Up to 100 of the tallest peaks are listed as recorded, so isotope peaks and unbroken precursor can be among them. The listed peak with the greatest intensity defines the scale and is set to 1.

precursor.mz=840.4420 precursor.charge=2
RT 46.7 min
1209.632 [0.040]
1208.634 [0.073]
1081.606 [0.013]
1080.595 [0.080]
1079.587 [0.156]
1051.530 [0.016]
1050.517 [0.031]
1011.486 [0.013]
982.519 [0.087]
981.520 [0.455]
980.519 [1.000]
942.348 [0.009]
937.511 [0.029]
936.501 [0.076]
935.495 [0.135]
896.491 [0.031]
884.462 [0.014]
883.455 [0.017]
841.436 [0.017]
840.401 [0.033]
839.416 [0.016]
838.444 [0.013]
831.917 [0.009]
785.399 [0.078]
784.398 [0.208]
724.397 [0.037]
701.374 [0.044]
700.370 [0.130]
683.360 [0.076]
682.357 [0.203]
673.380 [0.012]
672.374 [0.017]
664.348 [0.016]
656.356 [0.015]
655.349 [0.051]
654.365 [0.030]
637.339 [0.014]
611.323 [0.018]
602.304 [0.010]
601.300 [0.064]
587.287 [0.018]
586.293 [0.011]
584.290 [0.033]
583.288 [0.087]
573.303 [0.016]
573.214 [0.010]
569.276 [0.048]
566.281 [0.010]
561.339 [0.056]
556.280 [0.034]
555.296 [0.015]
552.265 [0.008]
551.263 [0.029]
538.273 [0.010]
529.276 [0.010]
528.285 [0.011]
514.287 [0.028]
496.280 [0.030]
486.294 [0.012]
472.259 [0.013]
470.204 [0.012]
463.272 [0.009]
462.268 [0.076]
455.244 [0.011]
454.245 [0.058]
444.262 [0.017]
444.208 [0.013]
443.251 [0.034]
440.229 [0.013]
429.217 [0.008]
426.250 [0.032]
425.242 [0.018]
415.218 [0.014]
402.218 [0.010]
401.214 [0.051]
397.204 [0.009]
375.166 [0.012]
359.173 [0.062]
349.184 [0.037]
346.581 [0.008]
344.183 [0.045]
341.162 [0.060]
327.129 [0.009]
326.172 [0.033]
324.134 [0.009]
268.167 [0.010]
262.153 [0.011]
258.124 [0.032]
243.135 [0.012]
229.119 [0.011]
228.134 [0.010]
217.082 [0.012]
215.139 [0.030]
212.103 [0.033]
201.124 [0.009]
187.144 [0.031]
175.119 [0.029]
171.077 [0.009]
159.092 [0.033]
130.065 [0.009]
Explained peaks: 175.119 is y1 +R, 401.214 is y3 +PE, 529.276 is y4 +Q, 586.293 is y5 +G, 784.398 is y7 +PT, 883.455 is y8 +V, 980.519 is y9 +P, 1079.587 is y10 +V, 1208.634 is y11 +E, 258.124 is b2 +WA, 359.173 is b3 +T, 472.259 is b4 +L, 601.300 is b5 +E, 700.370 is b6 +V, 896.491 is b8 +PV, 569.276 is y5-NH3, 341.162 is b3-H2O, 454.245 is b4-H2O, 583.288 is b5-H2O, 682.357 is b6-H2O, 444.262 is a4, 573.303 is a5, 672.374 is a6, 187.144 is internal-TL-CO, 201.124 is internal-EV-CO, 215.139 is internal-TL, 229.119 is internal-EV, 243.135 is internal-LE, 326.172 is internal-EVP, 344.183 is internal-TLE, 415.218 is internal-ATLE, 425.242 is internal-EVPV, 443.251 is internal-TLEV, 159.092 is immonium W, 402.218 is y3 13C, 455.244 is b4-H2O 13C, 584.290 is b5-H2O 13C, 602.304 is b5 13C, 673.380 is a6 13C, 683.360 is b6-H2O 13C, 701.374 is b6 13C, 785.399 is y7 13C, 884.462 is y8 13C, 981.520 is y9 13C, 982.519 is y9 13C2, 1080.595 is y10 13C, 1081.606 is y10 13C2, 1209.632 is y11 13C
Leading candidate: WATLEVPVPTGQPER - 98%
Modified residues: none; Elemental formula: C76H118N20O23; Calculated monoisotopic mass: 1678.8679 Da; Mass error: +0.9 ppm; Source protein: Phosphatidate phosphatase LPIN3 (LPIN3, Q9BQK8); Location: 348-362; Taxon: Homo sapiens; Order taken from the database: W1-A2, P9-T10, P13-E14

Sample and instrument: Sampled organism(s): Homo sapiens. Fragmented by HCD.